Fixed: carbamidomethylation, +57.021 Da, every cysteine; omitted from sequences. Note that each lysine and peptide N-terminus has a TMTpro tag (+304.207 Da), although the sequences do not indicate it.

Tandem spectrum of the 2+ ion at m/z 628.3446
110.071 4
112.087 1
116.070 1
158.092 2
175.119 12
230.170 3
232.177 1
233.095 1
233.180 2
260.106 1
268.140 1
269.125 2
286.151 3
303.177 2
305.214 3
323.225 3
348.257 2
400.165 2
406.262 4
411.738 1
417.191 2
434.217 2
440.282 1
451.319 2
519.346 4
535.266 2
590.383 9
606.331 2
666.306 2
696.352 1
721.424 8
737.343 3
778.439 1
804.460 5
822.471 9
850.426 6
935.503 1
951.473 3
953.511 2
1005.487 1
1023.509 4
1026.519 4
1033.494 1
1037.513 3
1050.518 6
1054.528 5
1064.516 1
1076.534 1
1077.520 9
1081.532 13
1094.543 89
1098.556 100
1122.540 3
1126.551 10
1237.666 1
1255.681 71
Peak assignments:
y1 175.119
y2 303.177
y3 434.217
y4 535.266
y5 666.306
y6 737.343
y7 850.426
b1 406.262
b2 519.346
b3 590.383
b4 721.424
b5 822.471
b6 953.511
y1-17 158.092
y2-17 286.151
y3-17 417.191
b5-18 804.460
b6-18 935.503
precursor 1255.681
immonium R-17 112.087
cleaved tag 305.214
Peptide matches:
  TLAMTMQR | 99%
Mods: only the fixed ones; Calculated mass: 1254.6749 Da; Error: -0.2 ppm; Cleavages seen: 7 of 7; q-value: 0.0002; From protein: Phosphatase and actin regulator 1 (Phactr1, P62024); Position in protein: 319-326; Organism: Rattus norvegicus; Neutral mass: 1254.675 Da; Stretches of unproven order: none

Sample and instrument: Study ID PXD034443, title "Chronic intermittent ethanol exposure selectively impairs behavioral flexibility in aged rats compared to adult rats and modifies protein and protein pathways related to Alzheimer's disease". The sample material stems from Rattus norvegicus. Experimental condition: material: hippocampus; time: aged (70 weeks old at start); tmt mix: ethanol gavage and water gavage rats; fraction: 11. Proteins were subjected to digestion with trypsin. What were the spectra measured on? Q Exactive HF.